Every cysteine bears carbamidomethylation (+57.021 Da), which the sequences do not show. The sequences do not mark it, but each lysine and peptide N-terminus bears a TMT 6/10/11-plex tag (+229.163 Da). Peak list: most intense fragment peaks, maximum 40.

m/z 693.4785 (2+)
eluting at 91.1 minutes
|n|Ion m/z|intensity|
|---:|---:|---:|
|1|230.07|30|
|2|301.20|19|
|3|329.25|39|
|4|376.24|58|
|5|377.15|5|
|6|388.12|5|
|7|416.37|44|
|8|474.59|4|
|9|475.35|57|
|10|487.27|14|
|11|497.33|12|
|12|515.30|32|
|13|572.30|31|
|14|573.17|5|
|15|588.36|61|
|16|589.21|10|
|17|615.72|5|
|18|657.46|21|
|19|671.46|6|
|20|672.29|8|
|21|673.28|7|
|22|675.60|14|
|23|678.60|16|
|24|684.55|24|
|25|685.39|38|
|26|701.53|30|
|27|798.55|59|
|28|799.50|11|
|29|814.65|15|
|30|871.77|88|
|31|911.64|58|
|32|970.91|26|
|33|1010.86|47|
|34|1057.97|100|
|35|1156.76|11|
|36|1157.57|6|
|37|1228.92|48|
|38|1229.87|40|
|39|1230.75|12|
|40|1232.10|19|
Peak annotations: 376.24 = y1 +K | 475.35 = y2 +V | 588.36 = y3 +L | 701.53 = y4 +L | 814.65 = y5 +L | 871.77 = y6 +G | 970.91 = y7 +V | 1057.97 = y8 +S | 329.25 = b1 +V | 416.37 = b2 +S | 515.30 = b3 +V | 572.30 = b4 +G | 685.39 = b5 +L | 798.55 = b6 +L | 911.64 = b7 +L | 1010.86 = b8 +V | 497.33 = b3-H2O | 301.20 = a1 | 388.12 = a2 | 487.27 = a3 | 657.46 = a5 | 377.15 = y1 M+1 | 573.17 = b4 M+1 | 589.21 = y3 M+1 | 799.50 = b6 M+1
Candidates: {"VSVGLLLVK": "99%"}
Chemical formula: C60[13C]8H122N12[15N]2O15; Error: +0.1 ppm; Cleavages seen: 8 of 8; Protein match: Pancreatic adenocarcinoma up-regulated factor (ZG16B, Q96DA0); Organism: Homo sapiens

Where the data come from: The sample was taken from Homo sapiens. Conditions of this sample: material: bronchoalveolar lavage fluid supernatant; mixed groups: active TB pretreatment and end of treatment in one TMT set; extract: albumin and IgG depleted, C18 StageTip fractionated peptides; fraction: fraction 10. Proteolysis: trypsin. Recorded with CID fragmentation (instrument: Orbitrap Fusion Lumos). Low-resolution MS/MS; allow 0.5 m/z on fragment masses.